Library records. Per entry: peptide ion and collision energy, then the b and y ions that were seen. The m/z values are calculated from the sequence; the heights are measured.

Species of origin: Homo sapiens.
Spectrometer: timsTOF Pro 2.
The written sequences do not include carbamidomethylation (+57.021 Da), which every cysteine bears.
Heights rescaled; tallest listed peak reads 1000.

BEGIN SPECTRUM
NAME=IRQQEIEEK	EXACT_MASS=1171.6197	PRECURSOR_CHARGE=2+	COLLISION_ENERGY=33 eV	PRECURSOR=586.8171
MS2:
398.251 / 373 b3
405.198 / 493 y3
518.282 / 1000 y4
526.310 / 570 b4
647.325 / 394 y5
655.352 / 296 b5
768.436 / 584 b6
775.383 / 394 y6
897.479 / 591 b7
903.442 / 578 y7
1026.521 / 63 b8
END SPECTRUM

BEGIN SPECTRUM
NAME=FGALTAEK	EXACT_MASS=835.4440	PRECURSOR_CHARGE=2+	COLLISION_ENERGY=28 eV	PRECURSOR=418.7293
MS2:
347.193 / 641 y3
448.240 / 888 y4
561.324 / 719 y5
632.361 / 843 y6
689.383 / 1000 y7
END SPECTRUM

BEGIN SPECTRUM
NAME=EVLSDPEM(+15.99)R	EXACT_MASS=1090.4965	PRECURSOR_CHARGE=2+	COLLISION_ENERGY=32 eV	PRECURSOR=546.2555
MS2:
229.118 / 635 b2
322.154 / 291 y2
451.197 / 608 y3
544.261 / 487 b5
548.250 / 432 y4
663.277 / 1000 y5
750.309 / 493 y6
863.393 / 250 y7
917.392 / 372 b8
END SPECTRUM

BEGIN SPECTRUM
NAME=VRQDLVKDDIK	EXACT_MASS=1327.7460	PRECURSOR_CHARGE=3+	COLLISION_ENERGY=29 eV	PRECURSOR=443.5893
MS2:
256.177 / 590 b2
260.197 / 549 y2
359.211 / 569 y6++
375.224 / 229 y3
384.235 / 674 b3
477.772 / 597 b8++
490.251 / 486 y4
499.262 / 938 b4
535.285 / 1000 b9++
591.828 / 611 b10++
612.346 / 597 b5
618.346 / 674 y5
711.415 / 674 b6
717.414 / 750 y6
830.498 / 500 y7
839.510 / 292 b7
954.537 / 181 b8
1069.564 / 257 b9
1073.584 / 194 y9
END SPECTRUM

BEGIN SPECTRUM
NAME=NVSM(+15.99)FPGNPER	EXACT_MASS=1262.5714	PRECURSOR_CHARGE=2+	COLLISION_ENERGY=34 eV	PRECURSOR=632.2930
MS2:
401.214 / 319 y3
448.186 / 248 b4
515.257 / 262 y4
572.279 / 281 y5
595.254 / 390 b5
669.331 / 1000 y6
692.307 / 286 b6
749.329 / 295 b7
816.400 / 557 y7
863.372 / 376 b8
963.435 / 262 y8
1050.467 / 295 y9
END SPECTRUM